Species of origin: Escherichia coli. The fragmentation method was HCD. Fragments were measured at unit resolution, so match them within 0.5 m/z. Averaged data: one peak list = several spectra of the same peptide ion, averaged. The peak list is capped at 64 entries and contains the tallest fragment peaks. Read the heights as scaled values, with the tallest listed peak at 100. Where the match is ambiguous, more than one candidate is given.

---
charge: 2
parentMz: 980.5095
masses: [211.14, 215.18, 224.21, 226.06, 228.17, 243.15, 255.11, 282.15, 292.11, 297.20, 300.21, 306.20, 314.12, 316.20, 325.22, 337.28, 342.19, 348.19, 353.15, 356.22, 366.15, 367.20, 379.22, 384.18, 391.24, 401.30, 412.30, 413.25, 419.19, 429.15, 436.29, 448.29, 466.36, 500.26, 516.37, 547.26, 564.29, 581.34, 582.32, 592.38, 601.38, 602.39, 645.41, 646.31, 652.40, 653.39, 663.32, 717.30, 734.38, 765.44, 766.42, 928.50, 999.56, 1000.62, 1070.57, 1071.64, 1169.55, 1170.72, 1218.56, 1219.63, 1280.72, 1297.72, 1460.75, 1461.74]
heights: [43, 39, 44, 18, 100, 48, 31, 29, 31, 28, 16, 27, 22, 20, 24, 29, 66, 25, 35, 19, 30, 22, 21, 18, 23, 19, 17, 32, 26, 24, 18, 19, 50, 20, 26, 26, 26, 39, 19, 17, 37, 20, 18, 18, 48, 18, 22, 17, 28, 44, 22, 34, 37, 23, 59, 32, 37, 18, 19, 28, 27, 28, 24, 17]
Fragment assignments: b2-17 = 211.14; b2 = 228.17; a3 or y3-17 = 314.12; b3-17 = 325.22; b3 = 342.19; b4 = 413.25; b5 = 500.26; b6-18 = 645.41; y6 or b6-17 = 646.31; b6 = 663.32; y7 = 765.44; y7 13C = 766.42; y8 = 928.50; y9 = 999.56; y9 13C = 1000.62; y10 = 1070.57; y10 13C = 1071.64; y11 = 1169.55; y11 13C = 1170.72; y12-17 = 1280.72; y12 = 1297.72; y13 = 1460.75; y13 13C = 1461.74
Assignment: VQNASYQVAAYL(+6)ADEIAK
Match confidence: 99%
Calculated mass: 1959.0045 Da; Share of listed intensity explained: 41%; Stretches of unproven order: V1-Q2, L12-K18